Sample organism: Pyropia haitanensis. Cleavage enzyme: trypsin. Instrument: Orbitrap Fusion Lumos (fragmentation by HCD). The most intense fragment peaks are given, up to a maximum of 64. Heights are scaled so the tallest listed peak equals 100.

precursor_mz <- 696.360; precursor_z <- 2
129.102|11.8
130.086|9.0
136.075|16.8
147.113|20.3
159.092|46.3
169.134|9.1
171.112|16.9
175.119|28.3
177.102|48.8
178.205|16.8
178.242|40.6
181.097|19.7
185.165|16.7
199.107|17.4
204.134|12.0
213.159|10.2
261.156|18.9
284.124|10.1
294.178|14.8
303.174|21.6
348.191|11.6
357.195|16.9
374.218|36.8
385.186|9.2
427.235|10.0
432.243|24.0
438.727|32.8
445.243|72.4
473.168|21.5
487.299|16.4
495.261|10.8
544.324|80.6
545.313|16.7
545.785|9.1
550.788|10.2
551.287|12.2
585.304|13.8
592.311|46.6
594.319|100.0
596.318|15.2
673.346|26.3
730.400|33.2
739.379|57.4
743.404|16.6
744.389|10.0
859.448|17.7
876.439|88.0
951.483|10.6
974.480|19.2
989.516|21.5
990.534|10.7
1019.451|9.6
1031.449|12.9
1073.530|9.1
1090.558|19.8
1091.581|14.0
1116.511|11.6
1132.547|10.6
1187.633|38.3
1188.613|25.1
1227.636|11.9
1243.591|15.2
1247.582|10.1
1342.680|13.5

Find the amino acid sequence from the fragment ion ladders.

The neutral mass of the precursor (m/z 696.360, 2+) is 1390.705 Da.

The y series is read from the C-terminus and starts from water plus a proton (19.018):
y1 147.113: +128.095 = K
y2 204.134: +57.021 = G
y3 261.156: +57.022 = G
y4 348.191: +87.035 = S
y5 445.243: +97.052 = P
y6 592.311: +147.068 = F
y7 739.379: +147.068 = F
y8 876.439: +137.060 = H
y9 989.516: +113.077 = L/I
y10 1090.558: +101.042 = T
The last y ion falls 301.15 short of MH+, which corresponds to an unresolved gap

Reading, N- to C-terminus: {301.15}TLHFFPSGGK (unresolved stretches are given as masses). Each L may be isoleucine.

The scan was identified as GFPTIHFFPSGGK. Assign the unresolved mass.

301.15 = GFP (calculated 301.143)
Calculated mass 1390.703 Da; observed 1390.705 Da.

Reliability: near certain
Peaks accounted for: 147.113 y1 | 204.134 y2 | 261.156 y3 | 348.191 y4 | 445.243 y5 | 592.311 y6 | 739.379 y7 | 876.439 y8 | 438.727 y8^2 | 989.516 y9 | 495.261 y9^2 | 1090.558 y10 | 545.785 y10^2 | 1187.633 y11 | 594.319 y11^2 | 129.102 y1-H2O | 130.086 y1-NH3 | 427.235 y5-H2O | 1073.530 y10-NH3 | 585.304 y11-H2O^2 | 385.186 b4-H2O | 177.102 a2 | 171.112 internal-PT-CO | 181.097 internal-PT-H2O | 199.107 internal-PT | 596.318 internal-PTIHF